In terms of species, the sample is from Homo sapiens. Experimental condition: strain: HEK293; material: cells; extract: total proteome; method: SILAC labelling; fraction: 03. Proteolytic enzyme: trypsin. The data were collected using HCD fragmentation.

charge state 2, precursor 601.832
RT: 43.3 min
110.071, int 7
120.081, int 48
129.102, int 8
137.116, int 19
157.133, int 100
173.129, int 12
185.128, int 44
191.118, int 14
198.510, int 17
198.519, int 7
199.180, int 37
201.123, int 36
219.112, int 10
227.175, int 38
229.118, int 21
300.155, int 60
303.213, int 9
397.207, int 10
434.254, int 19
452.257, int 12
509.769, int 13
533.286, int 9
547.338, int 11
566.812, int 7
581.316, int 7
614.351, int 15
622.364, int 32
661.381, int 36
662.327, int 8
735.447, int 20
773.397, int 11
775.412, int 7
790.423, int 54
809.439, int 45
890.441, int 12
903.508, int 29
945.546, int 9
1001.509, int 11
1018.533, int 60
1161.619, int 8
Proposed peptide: ALDLENIMRK
Reliability: 99%
Molecular formula: C51H91N15O16S
Calculated monoisotopic mass: 1201.6489 Da
Explained intensity: 57%
Cleavages seen: 7 of 9
Neutral mass: 1201.649 Da
What each peak is: y1-H2O at 129.10 | a2 at 157.13 | b2 at 185.13 | internal LD-CO at 201.12 | internal LD at 229.12 | b3 at 300.16 | y2 at 303.21 | y3 at 434.25 | y7 2+ at 452.26 | y8 2+ at 509.77 | y4 at 547.34 | y5 at 661.38 | y6-NH3 at 773.40 | y6 at 790.42 | y7 at 903.51 | y8-NH3 at 1001.51 | y8 at 1018.53